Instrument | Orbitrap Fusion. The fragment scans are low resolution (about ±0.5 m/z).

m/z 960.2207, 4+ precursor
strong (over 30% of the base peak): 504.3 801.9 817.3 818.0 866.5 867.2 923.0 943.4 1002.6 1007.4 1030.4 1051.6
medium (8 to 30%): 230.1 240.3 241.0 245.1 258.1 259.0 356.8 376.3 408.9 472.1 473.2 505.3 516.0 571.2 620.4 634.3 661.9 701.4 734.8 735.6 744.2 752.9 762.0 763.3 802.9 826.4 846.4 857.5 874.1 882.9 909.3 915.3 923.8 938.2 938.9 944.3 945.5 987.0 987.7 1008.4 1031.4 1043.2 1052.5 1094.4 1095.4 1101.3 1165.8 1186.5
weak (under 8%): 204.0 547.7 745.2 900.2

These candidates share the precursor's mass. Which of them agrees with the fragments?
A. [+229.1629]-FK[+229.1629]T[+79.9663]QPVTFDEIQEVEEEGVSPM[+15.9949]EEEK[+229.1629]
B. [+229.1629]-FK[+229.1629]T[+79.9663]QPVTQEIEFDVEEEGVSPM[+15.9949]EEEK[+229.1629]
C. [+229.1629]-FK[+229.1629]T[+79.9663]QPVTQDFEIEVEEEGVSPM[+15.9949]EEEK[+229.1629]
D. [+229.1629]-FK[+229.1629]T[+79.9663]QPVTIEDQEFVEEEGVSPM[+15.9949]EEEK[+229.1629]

(A)
The b and y ion matches total 21 for A, 16 for B, 17 for C and 16 for D.

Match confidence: 95%
Marked peaks:
b(10) 2+ 866.5
b(11) 2+ 923.0
b(13)-H3PO4 2+ 1002.6
b(9) 2+ 801.9
y(6) 2+ 504.3
b(13) 2+ 1051.6
y(6) 1007.4
b(10)-H3PO4 2+ 818.0
b(12) 2+ 987.0
b(9)-H3PO4 2+ 752.9
y(7) 1094.4
y(1) 376.3
y(2) 505.3
b(4)-H3PO4 2+ 473.2
b(11)-H3PO4 2+ 874.1
y(4) 763.3
y(3) 634.3
b(6) 2+ 620.4
b(4)-H3PO4 945.5
y(7) M+1 1095.4
b(12)-H3PO4 2+ 938.2
b(8) 2+ 744.2
y(6) M+1 1008.4
b(15) 2+ 1165.8
y(7) 2+ 547.7